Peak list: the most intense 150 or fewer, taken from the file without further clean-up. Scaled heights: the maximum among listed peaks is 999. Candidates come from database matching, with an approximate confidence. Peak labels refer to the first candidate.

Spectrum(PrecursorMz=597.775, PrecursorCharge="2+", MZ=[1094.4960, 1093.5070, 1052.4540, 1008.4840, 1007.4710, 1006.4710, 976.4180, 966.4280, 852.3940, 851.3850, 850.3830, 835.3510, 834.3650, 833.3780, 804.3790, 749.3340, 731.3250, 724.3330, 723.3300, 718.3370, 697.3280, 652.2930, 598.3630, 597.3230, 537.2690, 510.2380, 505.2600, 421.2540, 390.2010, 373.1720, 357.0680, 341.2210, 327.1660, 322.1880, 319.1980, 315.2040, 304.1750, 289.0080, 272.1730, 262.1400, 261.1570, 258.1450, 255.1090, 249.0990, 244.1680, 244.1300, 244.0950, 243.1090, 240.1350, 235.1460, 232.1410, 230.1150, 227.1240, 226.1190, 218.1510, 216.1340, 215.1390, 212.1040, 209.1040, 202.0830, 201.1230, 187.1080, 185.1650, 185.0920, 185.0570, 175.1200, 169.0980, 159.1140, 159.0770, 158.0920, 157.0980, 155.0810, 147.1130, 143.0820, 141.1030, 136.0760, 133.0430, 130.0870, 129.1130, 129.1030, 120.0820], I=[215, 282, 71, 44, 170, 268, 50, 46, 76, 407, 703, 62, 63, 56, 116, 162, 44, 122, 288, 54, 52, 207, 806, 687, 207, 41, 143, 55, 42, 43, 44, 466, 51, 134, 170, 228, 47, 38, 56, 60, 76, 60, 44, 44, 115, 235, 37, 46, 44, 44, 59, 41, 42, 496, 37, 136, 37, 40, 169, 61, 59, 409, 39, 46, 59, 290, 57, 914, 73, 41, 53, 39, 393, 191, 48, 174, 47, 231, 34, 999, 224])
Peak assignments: 147.1130: y1 +K, 262.1400: y2 +S[+27.9949], 390.2010: y3 +Q, 537.2690: y4 +F, 652.2930: y5 +D, 723.3300: y6 +A, 1052.4540: y9 +SNQ, 143.0820: b2 +AA, 230.1150: b3 +S, 129.1030: y1-18, 130.0870: y1-17, 244.1300: y2-18, 373.1720: y3-17, 833.3780: y7-18, 834.3650: y7-17, 212.1040: b3-18, 120.0820: Imm-F, 724.3330: y6 M+1
Best candidate: AASNQADFQS[+27.9949]K
Probability: 90%
Modified residues: formylation on S10; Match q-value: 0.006

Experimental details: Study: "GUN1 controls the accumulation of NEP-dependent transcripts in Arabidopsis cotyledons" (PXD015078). Species: Arabidopsis thaliana. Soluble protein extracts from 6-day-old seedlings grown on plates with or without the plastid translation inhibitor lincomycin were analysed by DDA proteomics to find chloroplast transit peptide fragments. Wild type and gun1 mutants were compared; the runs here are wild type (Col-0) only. Experimental condition: strain: Col-0; genotype: wild type; material: seedlings (cotyledons); treatment: none (no lincomycin); time: 6 days after sowing; extract: soluble protein fraction. Digestion enzyme: trypsin. Measured on Q Exactive.